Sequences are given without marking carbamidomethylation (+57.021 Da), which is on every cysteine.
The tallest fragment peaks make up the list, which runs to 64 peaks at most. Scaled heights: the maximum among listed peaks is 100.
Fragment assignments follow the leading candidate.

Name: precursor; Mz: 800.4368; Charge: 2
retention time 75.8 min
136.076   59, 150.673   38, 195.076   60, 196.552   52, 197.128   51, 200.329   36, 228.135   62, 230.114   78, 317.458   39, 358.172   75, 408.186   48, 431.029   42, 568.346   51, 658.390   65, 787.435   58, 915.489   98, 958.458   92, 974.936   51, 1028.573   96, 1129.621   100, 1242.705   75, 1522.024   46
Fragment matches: y5 = 658.390 | y6 = 787.435 | y7 = 915.489 | y8 = 1028.573 | y9 = 1129.621 | y10 = 1242.705 | b2 = 230.114 | b3 = 358.172
Candidates:
#1 TQQITLQEQEIIR, 99%
Modifications: none | Molecular formula: C68H118N20O24 | Precursor mass error: -2.3 ppm | Intensity explained: 47% | Backbone bonds with an ion: 7 of 12 | Protein: Flotillin (FLOT1, A0A671YMV4) | Order taken from the database: T1-Q2, Q9-R13

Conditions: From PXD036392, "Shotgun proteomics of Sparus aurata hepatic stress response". Organism: Sparus aurata. The sample: material: liver; trial: overcrowding; time: 54 days. Peptides were generated by digestion with trypsin. The instrument in this experiment was Q Exactive.